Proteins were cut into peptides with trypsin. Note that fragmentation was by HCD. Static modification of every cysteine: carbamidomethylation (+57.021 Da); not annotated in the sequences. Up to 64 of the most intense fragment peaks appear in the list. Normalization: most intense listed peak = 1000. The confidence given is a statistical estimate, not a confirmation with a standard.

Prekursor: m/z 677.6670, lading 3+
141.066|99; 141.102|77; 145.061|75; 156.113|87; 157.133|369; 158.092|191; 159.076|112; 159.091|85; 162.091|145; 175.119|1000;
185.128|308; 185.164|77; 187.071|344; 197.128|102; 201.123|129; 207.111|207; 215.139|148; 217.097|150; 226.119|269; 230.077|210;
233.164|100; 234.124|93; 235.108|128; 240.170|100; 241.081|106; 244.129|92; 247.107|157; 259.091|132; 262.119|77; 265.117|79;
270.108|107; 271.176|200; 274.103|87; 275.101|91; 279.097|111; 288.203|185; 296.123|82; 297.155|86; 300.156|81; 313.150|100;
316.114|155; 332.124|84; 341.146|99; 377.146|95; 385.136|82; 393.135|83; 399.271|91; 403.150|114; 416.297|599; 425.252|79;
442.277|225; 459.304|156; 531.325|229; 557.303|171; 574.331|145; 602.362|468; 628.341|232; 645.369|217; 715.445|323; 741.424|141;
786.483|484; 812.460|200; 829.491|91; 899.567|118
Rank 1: no peptide assigned
Observed mass: 2029.979 Da